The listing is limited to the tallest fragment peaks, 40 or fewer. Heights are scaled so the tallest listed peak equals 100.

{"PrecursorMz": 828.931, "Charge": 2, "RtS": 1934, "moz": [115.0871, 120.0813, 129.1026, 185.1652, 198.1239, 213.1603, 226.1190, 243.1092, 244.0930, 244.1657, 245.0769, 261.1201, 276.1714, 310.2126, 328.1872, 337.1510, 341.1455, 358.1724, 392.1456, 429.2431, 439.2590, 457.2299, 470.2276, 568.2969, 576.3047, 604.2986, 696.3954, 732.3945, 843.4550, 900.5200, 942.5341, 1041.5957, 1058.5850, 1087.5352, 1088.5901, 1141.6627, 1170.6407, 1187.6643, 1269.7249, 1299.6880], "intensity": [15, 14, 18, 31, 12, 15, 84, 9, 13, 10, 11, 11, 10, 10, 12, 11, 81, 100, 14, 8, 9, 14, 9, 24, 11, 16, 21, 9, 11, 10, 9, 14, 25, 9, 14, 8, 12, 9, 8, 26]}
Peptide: VLDEFKPLVEEPQN
Certainty: very high
Modifications: none
Formula: C75H117N17O25
Calculated mass: 1655.8407 Da
Bonds covered: 10 of 13
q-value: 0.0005
Residues the ladder does not order: V1-L2, P7-L8, Q13-N14
Annotation: imm. F (120.0813), a2 (185.1652), internal PQ-CO (198.1239), b2 (213.1603), internal PQ (226.1190), y2-H2O (243.1092), y2-NH3 (244.0930), internal DE (245.0769), y2 (261.1201), internal FK (276.1714), internal PLV (310.2126), b3 (328.1872), y3-NH3 (341.1455), y3 (358.1724), internal DEF (392.1456), internal PLVE (439.2590), b4 (457.2299), internal PLVEE (568.2969), a5 (576.3047), b5 (604.2986), b6 (732.3945), b8 (942.5341), b9 (1041.5957), b10 (1170.6407), b11 (1299.6880)

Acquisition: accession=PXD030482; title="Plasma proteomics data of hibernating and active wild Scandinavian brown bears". Organism(s): Ursus arctos arctos. Sample conditions: material: blood plasma (EDTA); extract: 50K MWCO filter permeate. Enzymatic digestion was performed using trypsin. Recorded with HCD fragmentation (instrument: Q Exactive HF).